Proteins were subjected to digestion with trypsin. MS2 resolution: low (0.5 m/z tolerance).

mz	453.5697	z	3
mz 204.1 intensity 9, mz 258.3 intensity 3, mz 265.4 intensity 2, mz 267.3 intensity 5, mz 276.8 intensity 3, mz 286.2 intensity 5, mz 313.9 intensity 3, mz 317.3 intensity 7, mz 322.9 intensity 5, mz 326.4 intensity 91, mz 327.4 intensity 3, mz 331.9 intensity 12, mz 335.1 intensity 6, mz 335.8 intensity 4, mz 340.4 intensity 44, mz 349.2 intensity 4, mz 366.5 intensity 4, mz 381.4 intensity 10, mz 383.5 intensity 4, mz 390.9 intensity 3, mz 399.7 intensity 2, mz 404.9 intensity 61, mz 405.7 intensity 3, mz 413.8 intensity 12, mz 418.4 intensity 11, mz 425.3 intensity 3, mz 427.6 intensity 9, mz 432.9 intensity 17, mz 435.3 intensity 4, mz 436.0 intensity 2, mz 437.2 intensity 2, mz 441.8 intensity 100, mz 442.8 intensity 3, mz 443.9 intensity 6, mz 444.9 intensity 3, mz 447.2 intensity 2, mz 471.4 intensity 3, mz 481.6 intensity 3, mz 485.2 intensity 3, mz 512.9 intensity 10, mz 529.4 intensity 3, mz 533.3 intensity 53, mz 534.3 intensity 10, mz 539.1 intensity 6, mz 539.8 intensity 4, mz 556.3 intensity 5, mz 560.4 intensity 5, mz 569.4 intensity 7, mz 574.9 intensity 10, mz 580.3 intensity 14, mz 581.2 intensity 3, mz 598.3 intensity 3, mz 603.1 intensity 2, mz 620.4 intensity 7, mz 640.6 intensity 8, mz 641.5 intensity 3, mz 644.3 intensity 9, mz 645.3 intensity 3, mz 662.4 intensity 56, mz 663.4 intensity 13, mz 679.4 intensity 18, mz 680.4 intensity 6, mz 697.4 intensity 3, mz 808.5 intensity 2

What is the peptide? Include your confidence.
1. ELHAFVEDTIGK, probability 99%

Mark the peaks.
y2+ +GK (204.1), y3+ +I (317.3), y4+ +T (418.4), y5+ +D (533.3), y6+ +E (662.4), y6++ (331.9), y7++ +V (381.4), b5+ (598.3), b6+ +V (697.4), b6++ (349.2), b7++ +E (413.8), y6-H2O+ (644.3), b5-H2O+ (580.3), b6-H2O+ (679.4), b6-H2O++ (340.4), b9-H2O++ (512.9), b7-H2O++ or y11-H2O+++ (404.9), y5+ isotope (534.3), b5-H2O+ isotope (581.2), y6+ isotope (663.4), b6-H2O+ isotope (680.4)

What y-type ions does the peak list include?
y2, y3, y4, y5, y6 and y7.

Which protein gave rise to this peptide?
Dynamin-type G domain-containing protein (A0A8W8K3G0), residues 460 to 471.

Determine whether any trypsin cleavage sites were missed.
Missed cleavages: none.